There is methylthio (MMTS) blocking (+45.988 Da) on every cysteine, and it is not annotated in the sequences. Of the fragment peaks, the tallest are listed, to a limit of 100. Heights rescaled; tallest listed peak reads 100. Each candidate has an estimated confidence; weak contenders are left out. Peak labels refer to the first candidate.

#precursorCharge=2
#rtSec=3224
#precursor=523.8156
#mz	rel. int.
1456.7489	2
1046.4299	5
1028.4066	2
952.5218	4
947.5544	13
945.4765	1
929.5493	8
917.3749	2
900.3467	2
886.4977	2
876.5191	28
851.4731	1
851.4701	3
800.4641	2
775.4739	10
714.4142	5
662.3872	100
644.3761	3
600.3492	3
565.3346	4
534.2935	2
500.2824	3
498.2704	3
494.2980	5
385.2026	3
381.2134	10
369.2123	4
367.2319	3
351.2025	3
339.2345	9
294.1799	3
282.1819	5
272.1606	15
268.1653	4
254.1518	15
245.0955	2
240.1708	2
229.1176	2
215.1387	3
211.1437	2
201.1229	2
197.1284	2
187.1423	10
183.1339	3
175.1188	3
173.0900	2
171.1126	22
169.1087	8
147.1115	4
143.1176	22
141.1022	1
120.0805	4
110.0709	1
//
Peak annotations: 120.0805 = F immonium; 143.1176 = a2; 147.1115 = y1; 171.1126 = b2; 187.1423 = int. TL-CO; 197.1284 = int. TL-H2O; 201.1229 = int. IS; 211.1437 = int. LP; 215.1387 = int. TL; 254.1518 = b3-H2O; 272.1606 = b3; 282.1819 = int. LPA; 294.1799 = y2; 367.2319 = b4-H2O; 369.2123 = int. PAIS; 381.2134 = y3; 494.2980 = y4; 565.3346 = y5; 644.3761 = y6-H2O; 662.3872 = y6; 775.4739 = y7; 876.5191 = y8; 929.5493 = y9-H2O; 947.5544 = y9
Candidate peptides: {"VATLPAISFK": "99%"}
Modified residues: none
Chemical formula: C50H83N11O13
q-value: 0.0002
Observed mass: 1045.617 Da
Likely also present: LDEFITHTLPLDR/3 at m/z 523.95, with 175.1188 = y1; 229.1176 = b2; 500.2824 = y4; 714.4142 = y6; 851.4731 = y7; 952.5218 = y8; 1456.7489 = y12

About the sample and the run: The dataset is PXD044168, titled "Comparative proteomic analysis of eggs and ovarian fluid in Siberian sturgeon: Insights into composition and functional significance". The sample material stems from Acipenser baerii. Digest: trypsin. For these measurements the instrument was Orbitrap Exploris 480.